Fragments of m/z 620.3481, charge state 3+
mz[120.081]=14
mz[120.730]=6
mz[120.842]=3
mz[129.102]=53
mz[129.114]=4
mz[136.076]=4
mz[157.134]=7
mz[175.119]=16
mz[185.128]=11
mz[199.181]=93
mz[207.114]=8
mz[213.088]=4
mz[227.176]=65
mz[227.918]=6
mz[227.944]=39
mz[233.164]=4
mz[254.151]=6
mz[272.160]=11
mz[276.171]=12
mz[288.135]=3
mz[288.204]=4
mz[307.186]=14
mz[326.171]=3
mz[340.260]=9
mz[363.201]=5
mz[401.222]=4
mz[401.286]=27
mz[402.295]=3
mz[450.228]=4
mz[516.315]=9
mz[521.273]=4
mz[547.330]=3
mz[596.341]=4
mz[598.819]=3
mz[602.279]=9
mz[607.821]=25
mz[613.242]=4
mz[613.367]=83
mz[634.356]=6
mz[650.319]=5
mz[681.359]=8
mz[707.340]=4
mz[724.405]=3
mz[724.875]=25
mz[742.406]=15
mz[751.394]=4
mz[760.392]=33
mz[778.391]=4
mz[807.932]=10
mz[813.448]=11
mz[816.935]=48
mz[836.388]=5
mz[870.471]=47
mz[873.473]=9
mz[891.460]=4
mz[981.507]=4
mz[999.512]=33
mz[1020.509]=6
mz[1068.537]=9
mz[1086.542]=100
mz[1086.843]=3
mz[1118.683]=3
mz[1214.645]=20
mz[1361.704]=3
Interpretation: LLLASFKSEGAEPDLIR
Conf.: confident
Mods: none | Monoisotopic mass: 1858.0200 Da | Precursor error: +1.3 ppm | Matched intensity: 81% | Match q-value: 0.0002 | Neutral mass: 1858.022 Da | Order not fixed by the main ion series: none
Annotation:
175.12,y1 +R
288.20,y2 +I
401.29,y3 +L
516.32,y4 +D
613.37,y5 +P
307.19,y5 2+
742.41,y6 +E
813.45,y7 +A
870.47,y8 +G
999.51,y9 +E
1086.54,y10 +S
1214.65,y11 +K
607.82,y11 2+
1361.70,y12 +F
681.36,y12 2+
724.88,y13 2+ +S
760.39,y14 2+ +A
816.94,y15 2+ +L
873.47,y16 2+ +L
227.18,b2 +LL
340.26,b3 +L
596.34,y5-NH3
724.41,y6-H2O
363.20,y6-NH3 2+
981.51,y9-H2O
1068.54,y10-H2O
598.82,y11-H2O 2+
751.39,y14-H2O 2+
807.93,y15-H2O 2+
199.18,a2
157.13,internal LA-CO
185.13,internal LA
213.09,internal PD
254.15,internal LAS-H2O
272.16,internal LAS
276.17,internal FK
326.17,internal PDL
120.08,imm F
129.11,imm R

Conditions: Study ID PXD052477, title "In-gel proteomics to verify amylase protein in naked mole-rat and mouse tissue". The study's record names Mus musculus and Heterocephalus glaber. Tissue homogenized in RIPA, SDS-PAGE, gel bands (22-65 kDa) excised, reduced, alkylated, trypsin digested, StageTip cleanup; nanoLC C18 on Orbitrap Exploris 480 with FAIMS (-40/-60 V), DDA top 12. Sample details: extract: in-gel tryptic digest. Digestion of the proteins employed trypsin. MS2 spectra: HCD, acquired on Orbitrap Exploris 480.